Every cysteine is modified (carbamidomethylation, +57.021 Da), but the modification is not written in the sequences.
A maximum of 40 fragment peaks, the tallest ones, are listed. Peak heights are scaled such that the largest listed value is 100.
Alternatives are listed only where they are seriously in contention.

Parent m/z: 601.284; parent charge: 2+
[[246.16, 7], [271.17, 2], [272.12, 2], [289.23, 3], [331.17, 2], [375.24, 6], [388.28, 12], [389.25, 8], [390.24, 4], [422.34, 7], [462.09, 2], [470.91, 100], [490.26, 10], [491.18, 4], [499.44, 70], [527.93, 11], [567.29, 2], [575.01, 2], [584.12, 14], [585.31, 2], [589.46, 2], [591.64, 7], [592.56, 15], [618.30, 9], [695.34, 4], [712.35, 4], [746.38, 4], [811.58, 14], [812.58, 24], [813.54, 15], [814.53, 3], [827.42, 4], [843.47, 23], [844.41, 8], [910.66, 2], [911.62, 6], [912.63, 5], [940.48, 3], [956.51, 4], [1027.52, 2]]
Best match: FGGPPQQDEAR (prob. 99%)
Mods: none | Calculated monoisotopic mass: 1200.5523 Da | Cleavages seen: 10 of 10 | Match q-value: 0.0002 | Taxon: Chlamydomonas reinhardtii | Precursor neutral mass: 1200.553 Da | Stretches of unproven order: none
Matched peaks:
470.91 y8++
499.44 y9++
843.47 y7
592.56 p-H2O++
527.93 y10++
490.26 y4
618.30 y5
844.41 y7 iso1
246.16 y2
422.34 y7++
375.24 y3
746.38 y6
827.42 b8
956.51 b9
491.18 y4 iso1
712.35 b7
695.34 b7-NH3
940.48 y8
1027.52 b10
567.29 b6-NH3
331.17 a4

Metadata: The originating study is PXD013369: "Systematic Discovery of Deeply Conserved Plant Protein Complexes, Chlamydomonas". Sample source (organism): Chlamydomonas reinhardtii. Experimental condition: run type: fraction series; strain: UTEX 2337 (cell wall-less); material: whole cells; extract: nuclear extract (CelLytic PN kit); method: size exclusion fractionation (BioSep-SEC-s4000), Orbitrap Fusion; fraction: 27. Peptides were generated by digestion with trypsin. Fragment m/z values are accurate only to about 0.5.